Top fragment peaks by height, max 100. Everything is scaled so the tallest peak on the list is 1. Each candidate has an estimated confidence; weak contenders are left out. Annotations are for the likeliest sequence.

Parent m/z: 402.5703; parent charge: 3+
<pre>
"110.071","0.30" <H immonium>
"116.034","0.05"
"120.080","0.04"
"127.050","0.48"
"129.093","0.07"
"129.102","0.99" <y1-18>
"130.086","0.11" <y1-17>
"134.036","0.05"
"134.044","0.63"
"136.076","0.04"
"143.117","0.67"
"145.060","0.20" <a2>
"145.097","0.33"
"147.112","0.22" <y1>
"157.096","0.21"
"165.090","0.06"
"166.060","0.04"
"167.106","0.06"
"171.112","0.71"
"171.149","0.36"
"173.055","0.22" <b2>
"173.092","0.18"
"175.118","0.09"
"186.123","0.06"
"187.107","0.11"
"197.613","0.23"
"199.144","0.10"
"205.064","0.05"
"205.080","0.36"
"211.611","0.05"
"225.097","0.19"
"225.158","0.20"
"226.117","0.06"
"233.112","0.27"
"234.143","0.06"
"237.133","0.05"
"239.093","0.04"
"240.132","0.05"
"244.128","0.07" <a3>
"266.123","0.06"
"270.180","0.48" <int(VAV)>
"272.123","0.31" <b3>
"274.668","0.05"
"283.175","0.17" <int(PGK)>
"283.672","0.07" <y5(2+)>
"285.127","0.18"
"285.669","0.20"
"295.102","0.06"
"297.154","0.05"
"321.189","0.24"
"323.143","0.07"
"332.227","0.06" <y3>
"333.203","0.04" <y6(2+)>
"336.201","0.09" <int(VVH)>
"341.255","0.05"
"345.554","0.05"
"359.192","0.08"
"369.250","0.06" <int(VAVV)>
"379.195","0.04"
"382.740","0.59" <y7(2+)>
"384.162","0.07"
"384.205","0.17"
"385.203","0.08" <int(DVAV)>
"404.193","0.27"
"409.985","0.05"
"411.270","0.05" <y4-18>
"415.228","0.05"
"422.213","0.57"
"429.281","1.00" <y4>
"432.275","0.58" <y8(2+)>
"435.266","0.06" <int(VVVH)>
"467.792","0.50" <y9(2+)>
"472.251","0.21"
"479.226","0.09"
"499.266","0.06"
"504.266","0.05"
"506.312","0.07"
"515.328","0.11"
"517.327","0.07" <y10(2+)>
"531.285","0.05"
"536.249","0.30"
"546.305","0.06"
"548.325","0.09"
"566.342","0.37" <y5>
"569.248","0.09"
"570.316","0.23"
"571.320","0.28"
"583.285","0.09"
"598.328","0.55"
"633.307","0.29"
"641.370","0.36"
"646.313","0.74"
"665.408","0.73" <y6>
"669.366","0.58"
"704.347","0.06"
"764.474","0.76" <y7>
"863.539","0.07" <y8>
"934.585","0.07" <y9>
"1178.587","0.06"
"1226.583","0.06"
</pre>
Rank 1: GDVAVVVHPGKK (99%)
Formula: C54H92N16O15
Intensity explained: 40%
Protein match: Dihydropyrimidinase-related protein 5 (DPYSL5, Q9BPU6)
Observed mass: 1204.689 Da

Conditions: organism=Homo sapiens. These are HCD spectra.